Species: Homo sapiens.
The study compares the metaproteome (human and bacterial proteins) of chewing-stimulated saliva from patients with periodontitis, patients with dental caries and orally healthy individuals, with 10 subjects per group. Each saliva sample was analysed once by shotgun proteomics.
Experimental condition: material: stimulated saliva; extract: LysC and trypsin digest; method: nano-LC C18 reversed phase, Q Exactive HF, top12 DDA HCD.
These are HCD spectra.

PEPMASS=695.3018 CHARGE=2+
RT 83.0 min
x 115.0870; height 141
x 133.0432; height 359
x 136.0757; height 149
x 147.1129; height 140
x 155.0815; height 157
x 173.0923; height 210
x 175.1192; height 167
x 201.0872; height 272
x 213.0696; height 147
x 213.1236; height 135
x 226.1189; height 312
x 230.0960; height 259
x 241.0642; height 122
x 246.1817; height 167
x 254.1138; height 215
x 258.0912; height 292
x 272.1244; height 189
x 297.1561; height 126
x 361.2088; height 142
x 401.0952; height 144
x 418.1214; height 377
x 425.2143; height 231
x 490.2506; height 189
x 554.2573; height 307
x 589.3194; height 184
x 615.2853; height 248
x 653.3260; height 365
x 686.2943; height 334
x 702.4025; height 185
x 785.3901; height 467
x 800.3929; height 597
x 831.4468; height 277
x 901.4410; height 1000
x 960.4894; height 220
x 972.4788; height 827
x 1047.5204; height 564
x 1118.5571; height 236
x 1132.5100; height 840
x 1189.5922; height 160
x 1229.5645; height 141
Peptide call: C[+57.0215]PC[+57.0215]ATFVEYSR, probability 0.99
PTMs: carbamidomethylation on C1 and carbamidomethylation on C3; Molecular formula: C59H88N16O19S2; Monoisotopic mass: 1388.5853 Da; Error: +2.7 ppm; Intensity explained: 59%; Backbone bonds with an ion: 9 of 10; Organism: Homo sapiens; Residues the ladder does not order: Y9-S10
Fragment assignments: y1 +R = 175.1192, y3 +YS = 425.2143, y4 +E = 554.2573, y5 +V = 653.3260, y6 +F = 800.3929, y7 +T = 901.4410, y8 +A = 972.4788, y9 +C[+57.0215] = 1132.5100, y10 +P = 1229.5645, y10^2+ = 615.2853, b2 +C[+57.0215]P = 258.0912, b3 +C[+57.0215] = 418.1214, a1 = 133.0432, a2 = 230.0960, precursor-18^2+ = 686.2943, internal AT-18 = 155.0815, internal AT = 173.0923, Imm-Y = 136.0757